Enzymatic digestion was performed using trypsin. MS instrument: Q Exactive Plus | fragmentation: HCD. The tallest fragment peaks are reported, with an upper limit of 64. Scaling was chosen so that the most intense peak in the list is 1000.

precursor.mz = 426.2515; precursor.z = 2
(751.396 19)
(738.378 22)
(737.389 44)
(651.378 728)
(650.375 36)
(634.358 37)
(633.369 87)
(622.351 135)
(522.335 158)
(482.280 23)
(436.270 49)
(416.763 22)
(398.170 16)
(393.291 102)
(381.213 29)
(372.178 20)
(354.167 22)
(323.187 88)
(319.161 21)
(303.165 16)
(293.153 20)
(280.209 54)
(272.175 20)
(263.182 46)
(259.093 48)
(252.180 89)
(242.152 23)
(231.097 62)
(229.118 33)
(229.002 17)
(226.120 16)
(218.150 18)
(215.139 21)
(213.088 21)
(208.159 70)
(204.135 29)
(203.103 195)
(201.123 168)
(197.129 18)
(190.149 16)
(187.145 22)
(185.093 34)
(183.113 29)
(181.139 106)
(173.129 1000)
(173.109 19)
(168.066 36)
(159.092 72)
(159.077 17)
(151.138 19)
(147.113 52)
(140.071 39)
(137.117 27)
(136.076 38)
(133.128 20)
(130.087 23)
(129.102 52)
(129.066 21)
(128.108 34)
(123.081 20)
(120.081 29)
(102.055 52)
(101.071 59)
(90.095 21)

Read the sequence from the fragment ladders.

The precursor ion at m/z 426.2515 carries charge 2+, so its neutral mass is 850.488 Da.

y-ion series, C-terminus onward, starting at 19.018 (water plus a proton):
y1 181.139: +162.121 = R(+6.02)
y2 280.209: +99.070 = V
y3 393.291: +113.082 = L/I
y4 522.335: +129.044 = E
y5 651.378: +129.043 = E
Interval from the last y ion to the full peptide (MH+): 200.12 = maybe L/I + S, or T + V; order not shown

What the steps support is [200.12 Da]EELVR[Label:13C(6)]; they leave the rest open. Each L may be isoleucine.

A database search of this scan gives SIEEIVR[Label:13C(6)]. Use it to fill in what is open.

SI accounts for the 200.12 gap (calc. 200.116).
Whole peptide: calculated 850.486 Da, measured 850.488.

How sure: high, 99%
What each peak is:
a2	173.129
y5	651.378
b2	201.123
y4	522.335
y1	181.139
y3	393.291
y5-H2O	633.369
int. EE-CO	231.097
y2	280.209
imm E	102.055
int. EE	259.093
y2-NH3	263.182
b2-H2O	183.113
int. IEE-H2O	354.167
int. IEE	372.178